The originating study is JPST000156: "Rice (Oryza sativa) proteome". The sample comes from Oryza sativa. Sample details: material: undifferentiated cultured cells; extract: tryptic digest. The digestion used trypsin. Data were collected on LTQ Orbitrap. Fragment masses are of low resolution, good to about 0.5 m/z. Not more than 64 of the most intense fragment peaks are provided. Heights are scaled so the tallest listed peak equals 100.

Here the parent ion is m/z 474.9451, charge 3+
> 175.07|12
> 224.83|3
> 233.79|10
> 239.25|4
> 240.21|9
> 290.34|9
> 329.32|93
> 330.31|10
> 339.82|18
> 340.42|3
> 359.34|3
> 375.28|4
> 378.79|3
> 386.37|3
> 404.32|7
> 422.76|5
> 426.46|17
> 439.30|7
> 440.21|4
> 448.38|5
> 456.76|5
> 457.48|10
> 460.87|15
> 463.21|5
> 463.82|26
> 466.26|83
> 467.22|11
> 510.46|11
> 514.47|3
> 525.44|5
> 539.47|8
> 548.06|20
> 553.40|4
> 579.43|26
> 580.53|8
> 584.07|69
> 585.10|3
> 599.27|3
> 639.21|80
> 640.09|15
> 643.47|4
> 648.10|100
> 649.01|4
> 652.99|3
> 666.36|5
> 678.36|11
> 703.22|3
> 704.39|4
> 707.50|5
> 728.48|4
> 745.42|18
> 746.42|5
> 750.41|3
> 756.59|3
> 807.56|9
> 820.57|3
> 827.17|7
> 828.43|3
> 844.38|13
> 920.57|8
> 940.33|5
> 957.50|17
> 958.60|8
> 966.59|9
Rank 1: KQFVLEVLHPGR (50%) or KQFVLEVIHPGR (50%)
Mass alone cannot separate the I and L versions.
Observed mass: 1421.813 Da
Ions assigned for the leading candidate: 175.07 [y(1) +R], 329.32 [y(3) +PG], 466.26 [y(4) +H], 233.79 [y(4)++], 579.43 [y(5) +L], 290.34 [y(5)++], 678.36 [y(6) +V], 339.82 [y(6)++], 807.56 [y(7) +E], 920.57 [y(8) +L], 460.87 [y(8)++], 510.46 [y(9)++ +V], 584.07 [y(10)++ +F], 648.10 [y(11)++ +Q], 745.42 [b(6)], 844.38 [b(7) +V], 422.76 [b(7)++], 957.50 [b(8) +L], 548.06 [b(9)++ +H], 240.21 [b(2)-NH3], 467.22 [y(4) M+1], 580.53 [y(5) M+1], 746.42 [b(6) M+1], 958.60 [b(8) M+1]